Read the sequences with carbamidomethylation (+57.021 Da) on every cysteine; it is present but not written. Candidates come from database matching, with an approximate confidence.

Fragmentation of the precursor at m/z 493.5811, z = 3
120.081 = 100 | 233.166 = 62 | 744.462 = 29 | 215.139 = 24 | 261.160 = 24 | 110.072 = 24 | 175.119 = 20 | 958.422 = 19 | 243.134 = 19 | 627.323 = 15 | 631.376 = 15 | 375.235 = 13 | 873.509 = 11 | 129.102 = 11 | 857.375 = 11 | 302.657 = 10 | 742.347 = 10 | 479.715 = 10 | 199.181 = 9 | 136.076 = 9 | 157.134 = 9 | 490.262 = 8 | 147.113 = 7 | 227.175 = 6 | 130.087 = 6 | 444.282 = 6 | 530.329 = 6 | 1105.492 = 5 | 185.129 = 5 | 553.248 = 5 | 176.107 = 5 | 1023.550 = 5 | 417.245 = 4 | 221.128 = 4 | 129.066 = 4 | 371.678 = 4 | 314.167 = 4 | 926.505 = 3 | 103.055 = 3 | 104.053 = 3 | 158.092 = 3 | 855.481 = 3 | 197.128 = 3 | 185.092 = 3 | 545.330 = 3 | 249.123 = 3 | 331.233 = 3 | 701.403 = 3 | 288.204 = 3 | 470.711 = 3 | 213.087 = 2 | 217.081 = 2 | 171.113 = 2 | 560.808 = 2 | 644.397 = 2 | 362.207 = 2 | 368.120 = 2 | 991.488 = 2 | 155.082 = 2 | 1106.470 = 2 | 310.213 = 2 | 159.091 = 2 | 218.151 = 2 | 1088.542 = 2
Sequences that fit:
1) LFLFTDDHDSIR [0.99]
Calculated monoisotopic mass: 1477.7201 Da
Error: +0.9 ppm
Explained intensity: 59%
Bonds covered: 10 of 11
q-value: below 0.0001
Observed mass: 1477.721 Da
Order not fixed by the main ion series: L1-F2
Ions assigned:
immonium F: 120.081
a2: 233.166
b2: 261.160
immonium H: 110.072
y1: 175.119
y8: 958.422
y5: 627.323
y3: 375.235
y7: 857.375
y6: 742.347
y8++: 479.715
y4: 490.262
y9: 1105.492
y9++: 553.248
FT-CO internal: 221.128
y6++: 371.678
y5++: 314.167
y1-NH3: 158.092
FT internal: 249.123
y2: 288.204
y8-H2O++: 470.711
TD internal: 217.081
LFT internal: 362.207
DDH internal: 368.120

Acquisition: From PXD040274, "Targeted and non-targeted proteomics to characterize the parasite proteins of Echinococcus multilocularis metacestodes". Origin (species): Echinococcus multilocularis. Experimental condition: material: metacestode vesicle tissue; method: nanoLC C18, Q Exactive, data-dependent label-free. Digest: trypsin. The spectra were recorded with HCD fragmentation.